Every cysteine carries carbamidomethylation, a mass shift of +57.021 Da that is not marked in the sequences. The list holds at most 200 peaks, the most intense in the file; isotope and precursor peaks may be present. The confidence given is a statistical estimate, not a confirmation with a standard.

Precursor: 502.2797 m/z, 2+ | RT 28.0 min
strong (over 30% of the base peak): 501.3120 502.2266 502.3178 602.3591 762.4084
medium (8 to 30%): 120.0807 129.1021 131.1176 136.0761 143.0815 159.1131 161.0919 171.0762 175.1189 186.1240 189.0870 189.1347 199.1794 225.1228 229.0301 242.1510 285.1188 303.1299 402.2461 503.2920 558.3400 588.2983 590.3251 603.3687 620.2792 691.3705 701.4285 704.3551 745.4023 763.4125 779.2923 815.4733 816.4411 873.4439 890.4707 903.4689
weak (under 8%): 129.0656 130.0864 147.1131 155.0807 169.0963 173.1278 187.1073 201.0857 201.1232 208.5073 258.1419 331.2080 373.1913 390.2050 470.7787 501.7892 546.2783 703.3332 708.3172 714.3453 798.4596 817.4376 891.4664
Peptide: LQATSISQR
How sure: confident
Lower-ranked matches: nothing close
Mods: none
Molecular formula: C41H74N14O15
Calculated mass: 1002.5458 Da
Error: -1.0 ppm
Explained intensity: 21%
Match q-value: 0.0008
Source protein: Rho guanine nucleotide exchange factor TIAM1 (TIAM1, Q13009)
Protein positions: 1528-1536
Species: Homo sapiens
Measured neutral mass: 1002.545 Da
Peak identities: 175.1189 [y1], 225.1228 [b2-17], 242.1510 [b2], 373.1913 [y7-17^2], 390.2050 [y3], 590.3251 [y5], 691.3705 [y6], 762.4084 [y7], 763.4125 [y7 M+1], 873.4439 [y8-17], 890.4707 [y8], 891.4664 [y8 M+1]

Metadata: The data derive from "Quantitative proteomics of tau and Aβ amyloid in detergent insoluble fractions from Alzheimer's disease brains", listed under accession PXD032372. The sample was prepared from Homo sapiens. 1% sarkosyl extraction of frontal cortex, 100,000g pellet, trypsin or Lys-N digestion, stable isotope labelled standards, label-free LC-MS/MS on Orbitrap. Digestion enzyme: trypsin. For these measurements the instrument was Orbitrap Eclipse and fragmentation was done by HCD.